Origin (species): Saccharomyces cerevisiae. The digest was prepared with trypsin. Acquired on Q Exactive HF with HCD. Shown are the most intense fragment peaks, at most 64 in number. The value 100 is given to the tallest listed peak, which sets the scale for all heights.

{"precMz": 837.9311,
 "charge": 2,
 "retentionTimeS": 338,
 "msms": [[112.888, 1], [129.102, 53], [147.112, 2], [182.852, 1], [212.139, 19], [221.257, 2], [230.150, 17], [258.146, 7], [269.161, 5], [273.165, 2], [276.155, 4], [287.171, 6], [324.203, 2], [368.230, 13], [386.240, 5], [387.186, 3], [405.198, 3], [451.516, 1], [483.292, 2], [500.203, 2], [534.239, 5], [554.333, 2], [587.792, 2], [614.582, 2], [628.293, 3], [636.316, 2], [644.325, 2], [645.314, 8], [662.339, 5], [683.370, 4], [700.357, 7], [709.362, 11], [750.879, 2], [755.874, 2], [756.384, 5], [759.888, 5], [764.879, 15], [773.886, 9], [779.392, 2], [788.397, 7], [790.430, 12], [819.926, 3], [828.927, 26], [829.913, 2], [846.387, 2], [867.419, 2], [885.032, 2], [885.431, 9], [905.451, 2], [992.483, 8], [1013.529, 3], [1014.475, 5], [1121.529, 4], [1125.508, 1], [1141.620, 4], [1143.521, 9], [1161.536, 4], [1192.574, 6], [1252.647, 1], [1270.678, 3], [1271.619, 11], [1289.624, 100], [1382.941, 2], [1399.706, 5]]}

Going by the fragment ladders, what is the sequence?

The 2+ precursor ion, m/z 837.9311, has neutral mass 1673.848 Da.

The y series is read from the C-terminus and starts from water plus a proton (19.018):
y1 147.112: +128.094 = K
y2 276.155: +129.043 = E
y3 405.198: +129.043 = E
y4 534.239: +129.041 = E
y5 662.339: +128.100 = K
y6 790.430: +128.091 = K
y7 905.451: +115.021 = D
y8 992.483: +87.032 = S
y9 1121.529: +129.046 = E
y10 1192.574: +71.045 = A
y11 1289.624: +97.050 = P
What remains between the final y ion and the whole peptide (MH+)? 385.23 = residues left unassigned

Stepping through the b ions from the N-terminus, beginning from a proton (1.007):
b? 258.146: +257.139 = tentatively E + K, or R + T, order unknown
b? 386.240: +128.094 = K
b? 483.292: +97.052 = P
b? 554.333: +71.041 = A
b? 683.370: +129.037 = E
b? 885.431: +202.061 = tentatively A + M, or D + S, order unknown
b? 1013.529: +128.098 = K
b? 1141.620: +128.091 = K
b? 1270.678: +129.058 = E
b? 1399.706: +129.028 = E
Gap between the last b ion and the whole peptide (MH+, less water): 257.14 = tentatively E + K, or R + T, order unknown

These singly charged ions give only part of the sequence: [257.139]KPAESDKKEEEK.

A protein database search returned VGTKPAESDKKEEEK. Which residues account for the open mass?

257.139: VGT, 257.138 by calculation
The whole peptide comes to 1673.847 Da, against 1673.848 measured.

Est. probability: 0.99
Peak labels:
- a2, 129.102
- y1, 147.112
- a3, 230.150
- b3, 258.146
- internal-GTK-H2O, 269.161
- y2, 276.155
- internal-GTK, 287.171
- b4-H2O, 368.230
- b4, 386.240
- y3-H2O, 387.186
- y3, 405.198
- b5, 483.292
- y4, 534.239
- b6, 554.333
- internal-PAESDK, 628.293
- y11-H2O^2, 636.316
- y5-H2O, 644.325
- y11^2, 645.314
- y5, 662.339
- b7, 683.370
- b13^2, 700.357
- y12^2, 709.362
- y13-H2O^2, 750.879
- b14-H2O^2, 755.874
- y13^2, 759.888
- b14^2, 764.879
- y14-H2O^2, 779.392
- y14^2, 788.397
- y6, 790.430
- parent-H2O^2, 828.927
- b9-H2O, 867.419
- b9, 885.431
- y7, 905.451
- y8, 992.483
- b10, 1013.529
- y9, 1121.529
- b11, 1141.620
- y10, 1192.574
- b12-H2O, 1252.647
- b12, 1270.678
- y11-H2O, 1271.619
- y11, 1289.624
- b13, 1399.706